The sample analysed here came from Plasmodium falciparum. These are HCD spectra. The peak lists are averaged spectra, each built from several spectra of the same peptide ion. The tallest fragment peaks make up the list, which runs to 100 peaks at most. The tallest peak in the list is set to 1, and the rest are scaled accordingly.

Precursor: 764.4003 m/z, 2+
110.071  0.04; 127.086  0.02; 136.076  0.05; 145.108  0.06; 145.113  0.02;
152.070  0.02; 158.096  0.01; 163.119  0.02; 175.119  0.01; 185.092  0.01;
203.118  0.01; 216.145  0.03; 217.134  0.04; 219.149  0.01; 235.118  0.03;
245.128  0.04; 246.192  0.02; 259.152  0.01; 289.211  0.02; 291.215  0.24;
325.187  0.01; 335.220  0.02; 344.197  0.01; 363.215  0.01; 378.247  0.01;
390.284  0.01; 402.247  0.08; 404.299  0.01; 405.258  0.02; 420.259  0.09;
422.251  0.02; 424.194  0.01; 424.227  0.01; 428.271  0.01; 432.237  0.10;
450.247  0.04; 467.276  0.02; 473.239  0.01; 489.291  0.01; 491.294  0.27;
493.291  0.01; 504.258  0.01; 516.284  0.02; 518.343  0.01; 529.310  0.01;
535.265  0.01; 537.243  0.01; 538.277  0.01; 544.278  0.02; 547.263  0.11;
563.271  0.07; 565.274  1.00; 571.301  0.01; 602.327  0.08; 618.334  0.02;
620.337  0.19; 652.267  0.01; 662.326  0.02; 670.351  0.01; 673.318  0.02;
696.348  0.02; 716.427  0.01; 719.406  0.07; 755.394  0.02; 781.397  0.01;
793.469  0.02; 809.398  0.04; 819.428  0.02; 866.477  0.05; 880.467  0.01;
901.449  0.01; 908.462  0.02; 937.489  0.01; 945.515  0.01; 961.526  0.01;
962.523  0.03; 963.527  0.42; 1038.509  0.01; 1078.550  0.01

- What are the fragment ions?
  291.215 → y1
420.259 → y2
491.294 → y3
620.337 → y4
719.406 → y5
866.477 → y6
963.527 → y7
1078.550 → y8
216.145 → b1
363.215 → b2
450.247 → b3
565.274 → b4
662.326 → b5
809.398 → b6
908.462 → b7
402.247 → y2-H2O
602.327 → y4-H2O
945.515 → y7-H2O
432.237 → b3-H2O
547.263 → b4-H2O
335.220 → a2
422.251 → a3
781.397 → a6
880.467 → a7
755.394 → prec-H2O++
217.134 → int(PF-CO)
245.128 → int(PF)
344.197 → int(PFV)
473.239 → int(PFVE)
544.278 → int(PFVEA)
673.318 → int(PFVEAE)
145.108 → intact tag

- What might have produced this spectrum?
  (+144.10)-AFSDPFVEAEK(+144.10) - 99%

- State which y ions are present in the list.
  y1, y2, y3, y4, y5, y6, y7 and y8.

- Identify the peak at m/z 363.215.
  m/z 363.215: b2, the first 2 residues (AF), charge 1+.

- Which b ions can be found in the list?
  b1, b2, b3, b4, b5, b6 and b7.